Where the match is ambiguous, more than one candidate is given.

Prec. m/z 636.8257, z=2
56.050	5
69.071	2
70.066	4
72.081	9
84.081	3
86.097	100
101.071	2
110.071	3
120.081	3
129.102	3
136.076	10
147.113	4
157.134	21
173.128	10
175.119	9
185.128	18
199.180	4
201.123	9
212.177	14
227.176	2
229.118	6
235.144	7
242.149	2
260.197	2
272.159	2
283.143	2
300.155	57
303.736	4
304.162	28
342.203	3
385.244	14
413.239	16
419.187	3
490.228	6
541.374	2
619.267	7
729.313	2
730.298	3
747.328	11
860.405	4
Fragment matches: 86.097 -> immonium L/I; 101.071 -> immonium Q; 157.134 -> a2; 175.119 -> y1; 185.128 -> b2; 199.180 -> LI-CO internal; 201.123 -> DL-CO internal; 227.176 -> LI internal; 229.118 -> DL internal; 242.149 -> IQ internal; 272.159 -> a3; 300.155 -> b3; 304.162 -> y2; 342.203 -> DLI internal; 385.244 -> a4; 413.239 -> b4; 419.187 -> y3; 490.228 -> y4; 619.267 -> y5; 729.313 -> y6-H2O; 730.298 -> y6-NH3; 747.328 -> y6; 860.405 -> y7
Proposed sequence: IADLIQEADER, confident, 99%
PTMs: none
Chemical formula: C53H89N15O21
Precursor error: +0.9 ppm
Explained intensity: 79%
Bonds covered: 9 of 10
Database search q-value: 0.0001
Source protein: Cardiolipin synthase (FTRO_0012500, A0A3F3HD44)
Location: 75-85
Measured neutral mass: 1271.637 Da
Order taken from the database: I1-A2

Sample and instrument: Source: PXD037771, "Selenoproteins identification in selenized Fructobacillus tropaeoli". Taxon: Fructobacillus tropaeoli. The sample: strain: CRL 2034; material: cell-free extract; medium: MRSf; time: 24 h growth; extract: size-exclusion chromatography selenium peak fraction, trypsin digest. Enzyme: trypsin. Precursors were fragmented using HCD; instrument: Q Exactive HF.